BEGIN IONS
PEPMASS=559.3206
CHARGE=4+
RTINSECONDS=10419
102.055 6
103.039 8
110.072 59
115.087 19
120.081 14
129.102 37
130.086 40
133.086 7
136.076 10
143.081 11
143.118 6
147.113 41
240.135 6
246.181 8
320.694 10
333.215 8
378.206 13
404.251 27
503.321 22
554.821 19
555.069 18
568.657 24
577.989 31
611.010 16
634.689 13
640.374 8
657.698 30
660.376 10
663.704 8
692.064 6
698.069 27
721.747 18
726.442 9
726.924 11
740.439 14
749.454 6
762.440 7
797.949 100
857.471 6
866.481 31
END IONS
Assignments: 147.113 y1 +K, 246.181 y2 +V, 333.215 y3 +S, 404.251 y4 +A, 503.321 y5 +V, 640.374 y6 +H, 320.694 y6++, 378.206 y7++ +D, 660.376 y18+++, 698.069 y19+++ +L, 721.747 y20+++ +A, 143.081 b2 +AA, 740.439 b14++, 797.949 b15++ +D, 866.481 b16++ +H, 577.989 b16+++, 611.010 b17+++ +V, 634.689 b18+++ +A, 663.704 b19+++ +S, 129.102 y1-H2O, 130.086 y1-NH3, 857.471 b16-H2O++, 115.087 a2, 554.821 p-H2O++++, 555.069 p-NH3++++, 102.055 Imm-E, 110.072 Imm-H
Candidates:
- AALADVLRRLAISEDHVASVK	confident
Modified residues: none; Chemical formula: C97H168N30O30; Source protein: Echinoderm microtubule-associated protein-like 4 (EML4, Q9HC35); Location: 43-63; Organism: Homo sapiens; Measured neutral mass: 2233.253 Da; Residues the ladder does not order: A4-E14

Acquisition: The sample under study is from Homo sapiens. The digesting enzyme was trypsin. For these spectra the fragmentation method was HCD.